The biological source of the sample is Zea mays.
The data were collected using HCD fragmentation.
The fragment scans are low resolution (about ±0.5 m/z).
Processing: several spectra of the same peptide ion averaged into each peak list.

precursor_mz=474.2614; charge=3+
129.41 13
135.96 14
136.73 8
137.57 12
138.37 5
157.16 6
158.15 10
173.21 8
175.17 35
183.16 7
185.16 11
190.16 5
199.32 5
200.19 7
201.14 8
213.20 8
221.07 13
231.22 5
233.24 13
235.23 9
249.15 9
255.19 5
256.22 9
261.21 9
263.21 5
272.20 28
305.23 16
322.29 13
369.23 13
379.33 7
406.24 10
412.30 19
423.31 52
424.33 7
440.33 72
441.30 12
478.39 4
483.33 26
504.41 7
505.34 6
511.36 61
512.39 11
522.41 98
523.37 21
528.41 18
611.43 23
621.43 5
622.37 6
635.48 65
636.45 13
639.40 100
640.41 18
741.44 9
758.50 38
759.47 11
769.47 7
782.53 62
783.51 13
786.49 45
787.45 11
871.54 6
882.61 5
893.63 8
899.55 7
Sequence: RDPAAQFLVTFR (high, 99%)
Modifications: none
Residues the ladder does not order: R1-D2
Peaks accounted for: y1-H2O at 157.16 | y1-NH3 at 158.15 | y1 at 175.17 | b3++ at 185.16 | b2-NH3 at 255.19 | b5++ at 256.22 | b2 at 272.20 | y2-NH3 at 305.23 | y2 at 322.29 | b3 at 369.23 | y3-NH3 at 406.24 | a4 at 412.30 | y3 at 423.31 | y3 13C at 424.33 | b4 at 440.33 | b4 13C at 441.30 | a5 at 483.33 | y4-H2O at 504.41 | b5 at 511.36 | b5 13C at 512.39 | y4 at 522.41 | y4 13C at 523.37 | b6-H2O at 621.43 | b6-NH3 at 622.37 | y5 at 635.48 | y5 13C at 636.45 | b6 at 639.40 | b6 13C at 640.41 | b7-NH3 at 769.47 | y6 at 782.53 | y6 13C at 783.51 | b7 at 786.49 | b7 13C at 787.45 | b8-NH3 at 882.61 | b8 at 899.55